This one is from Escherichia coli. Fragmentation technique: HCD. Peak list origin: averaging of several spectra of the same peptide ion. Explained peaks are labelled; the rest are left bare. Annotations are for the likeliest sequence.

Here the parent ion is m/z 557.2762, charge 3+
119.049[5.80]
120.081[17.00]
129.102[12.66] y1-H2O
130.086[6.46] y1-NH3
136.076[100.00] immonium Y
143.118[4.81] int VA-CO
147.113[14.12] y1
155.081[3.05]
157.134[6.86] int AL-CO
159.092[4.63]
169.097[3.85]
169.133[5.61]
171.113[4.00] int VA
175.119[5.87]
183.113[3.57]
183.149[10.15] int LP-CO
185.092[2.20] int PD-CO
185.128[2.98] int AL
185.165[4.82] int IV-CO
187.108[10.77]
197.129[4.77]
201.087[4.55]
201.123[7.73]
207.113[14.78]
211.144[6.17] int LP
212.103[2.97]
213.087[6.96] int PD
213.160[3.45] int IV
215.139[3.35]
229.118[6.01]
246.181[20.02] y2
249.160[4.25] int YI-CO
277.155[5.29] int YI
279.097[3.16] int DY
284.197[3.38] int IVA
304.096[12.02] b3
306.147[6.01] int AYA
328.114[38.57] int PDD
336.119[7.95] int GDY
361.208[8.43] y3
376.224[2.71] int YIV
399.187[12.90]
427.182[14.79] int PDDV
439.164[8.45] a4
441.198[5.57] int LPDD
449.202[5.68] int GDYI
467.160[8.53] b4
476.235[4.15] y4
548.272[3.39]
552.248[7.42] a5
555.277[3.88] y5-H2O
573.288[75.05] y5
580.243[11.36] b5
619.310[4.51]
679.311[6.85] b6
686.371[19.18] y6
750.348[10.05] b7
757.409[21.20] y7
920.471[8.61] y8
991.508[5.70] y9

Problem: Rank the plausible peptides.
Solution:
1. MGDYIVAYALPDDVK - confident, 99%

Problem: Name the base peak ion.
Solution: The m/z 136.076 peak is immonium Y, meaning the immonium ion of tyrosine.